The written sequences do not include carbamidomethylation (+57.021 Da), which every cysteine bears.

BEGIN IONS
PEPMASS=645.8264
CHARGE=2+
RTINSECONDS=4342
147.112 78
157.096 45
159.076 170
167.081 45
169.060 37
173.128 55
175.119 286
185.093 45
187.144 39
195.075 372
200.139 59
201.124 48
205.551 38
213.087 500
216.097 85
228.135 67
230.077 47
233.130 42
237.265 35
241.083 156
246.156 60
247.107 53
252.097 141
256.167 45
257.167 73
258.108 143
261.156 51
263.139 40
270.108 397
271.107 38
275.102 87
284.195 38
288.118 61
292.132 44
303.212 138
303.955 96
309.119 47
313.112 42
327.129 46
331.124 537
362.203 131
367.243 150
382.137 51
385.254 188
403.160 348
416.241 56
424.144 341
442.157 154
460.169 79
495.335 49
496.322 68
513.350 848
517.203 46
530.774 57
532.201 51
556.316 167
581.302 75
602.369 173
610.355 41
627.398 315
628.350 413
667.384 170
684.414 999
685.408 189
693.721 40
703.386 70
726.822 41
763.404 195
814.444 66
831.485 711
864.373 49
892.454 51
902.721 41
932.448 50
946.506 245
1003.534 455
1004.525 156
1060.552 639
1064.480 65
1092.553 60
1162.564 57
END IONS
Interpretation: [+42.0106]-STGGDFGNPLRK - 99%
Modified residues: acetylation on the N-terminus | Theoretical neutral mass: 1289.6364 Da | Precursor error: +1.4 ppm | Matched intensity: 57% | Protein: Ras-related protein Rab-6A (RAB6A, P20340) | Protein positions: 2-13 | Species: Homo sapiens
Matched peaks: y_6+ (684.414), y_4+ (513.350), y_7+ (831.485), y_10+ (1060.552), TGGD internal (331.124), b_2-H2O+ (213.087), y_9+ (1003.534), b_3-H2O+ (270.108), y_5+ (627.398), y_8+ (946.506), TG internal (159.076), y_6-NH3+ (667.384), b_5-H2O+ (442.157), PLR internal (367.243), y_2+ (303.212), TGG internal (216.097), b_5+ (460.169), y_1+ (147.112), y_11++ (581.302), y_4-NH3+ (496.322), y_7-NH3+ (814.444), b_3+ (288.118), y_10++ (530.774), y_7++ (416.241), GGD internal (230.077), b_4-H2O+ (327.129), y_5-NH3+ (610.355)

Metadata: Organism: Homo sapiens. The sample: material: primary meningeal cells; extract: tryptic digest, total proteome. Proteolysis: trypsin. Instrument used: Q Exactive HF.